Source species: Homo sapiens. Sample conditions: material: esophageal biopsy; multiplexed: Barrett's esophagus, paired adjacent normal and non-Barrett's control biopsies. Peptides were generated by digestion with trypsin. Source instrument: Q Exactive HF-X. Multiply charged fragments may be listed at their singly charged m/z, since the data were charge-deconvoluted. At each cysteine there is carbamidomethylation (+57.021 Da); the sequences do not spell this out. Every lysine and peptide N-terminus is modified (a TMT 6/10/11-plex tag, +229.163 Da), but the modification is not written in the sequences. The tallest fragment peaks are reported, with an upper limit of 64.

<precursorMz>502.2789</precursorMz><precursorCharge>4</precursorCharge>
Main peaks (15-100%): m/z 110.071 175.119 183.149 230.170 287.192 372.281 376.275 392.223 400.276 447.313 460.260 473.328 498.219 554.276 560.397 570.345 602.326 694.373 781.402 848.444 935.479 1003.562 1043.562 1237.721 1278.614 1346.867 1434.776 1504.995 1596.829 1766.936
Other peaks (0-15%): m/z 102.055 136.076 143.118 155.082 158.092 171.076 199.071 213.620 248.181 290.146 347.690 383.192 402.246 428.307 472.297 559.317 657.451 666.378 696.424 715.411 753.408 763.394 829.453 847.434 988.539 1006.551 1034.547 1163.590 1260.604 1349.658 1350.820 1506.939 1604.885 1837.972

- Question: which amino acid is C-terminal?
  Lysine, K.

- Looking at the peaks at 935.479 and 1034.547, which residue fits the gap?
  The spacing comes out at 99.068. That corresponds to valine (V), residue mass 99.068.

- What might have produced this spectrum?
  {"ETPHSPGVEDAPIAK": "near certain"}

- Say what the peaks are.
  E immonium = 102.055 | H immonium = 110.071 | cleaved tag = 230.170 | b4(2+) = 347.690 | y1 = 376.275 | int(PGVE) = 383.192 | y2 = 447.313 | b2 = 460.260 | int(PGVED) = 498.219 | y3 = 560.397 | y4 = 657.451 | a4 = 666.378 | b4 = 694.373 | a5 = 753.408 | b5-18 = 763.394 | b5 = 781.402 | b7 = 935.479 | a8 = 1006.551 | b8 = 1034.547 | b9 = 1163.590 | b10-18 = 1260.604 | b10 = 1278.614 | b11 = 1349.658

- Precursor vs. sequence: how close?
  theoretical_mz=502.2794; error=-1.0 ppm.

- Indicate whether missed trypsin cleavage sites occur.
  Count: 0.